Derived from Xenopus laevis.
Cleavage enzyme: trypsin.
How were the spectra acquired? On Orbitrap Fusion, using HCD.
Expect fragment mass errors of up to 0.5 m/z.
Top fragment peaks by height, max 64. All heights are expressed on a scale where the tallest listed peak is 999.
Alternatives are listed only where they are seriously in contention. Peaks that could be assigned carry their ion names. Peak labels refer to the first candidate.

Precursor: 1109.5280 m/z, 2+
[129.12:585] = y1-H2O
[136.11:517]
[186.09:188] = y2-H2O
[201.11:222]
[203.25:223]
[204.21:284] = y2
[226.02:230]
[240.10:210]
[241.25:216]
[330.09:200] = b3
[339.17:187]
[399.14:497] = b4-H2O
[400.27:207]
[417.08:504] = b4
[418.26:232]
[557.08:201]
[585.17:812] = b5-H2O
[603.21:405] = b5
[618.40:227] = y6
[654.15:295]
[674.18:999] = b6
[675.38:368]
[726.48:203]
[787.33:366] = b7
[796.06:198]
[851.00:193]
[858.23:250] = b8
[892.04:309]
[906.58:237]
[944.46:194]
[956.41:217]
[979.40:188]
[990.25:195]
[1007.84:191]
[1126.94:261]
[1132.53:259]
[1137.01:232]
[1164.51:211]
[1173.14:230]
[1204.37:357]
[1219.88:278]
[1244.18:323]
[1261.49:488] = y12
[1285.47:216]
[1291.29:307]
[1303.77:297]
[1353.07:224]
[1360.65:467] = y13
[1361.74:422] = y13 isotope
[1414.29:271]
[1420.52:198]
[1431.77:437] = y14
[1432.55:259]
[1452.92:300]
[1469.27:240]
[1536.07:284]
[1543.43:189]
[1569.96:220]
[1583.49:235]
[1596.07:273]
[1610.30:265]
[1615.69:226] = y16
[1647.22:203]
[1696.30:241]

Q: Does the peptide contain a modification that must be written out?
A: Yep: acetylation on the N-terminus.

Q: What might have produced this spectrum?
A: [Acetyl]-ATDSWALAVDEQEAAAETLGK
Confidence: firm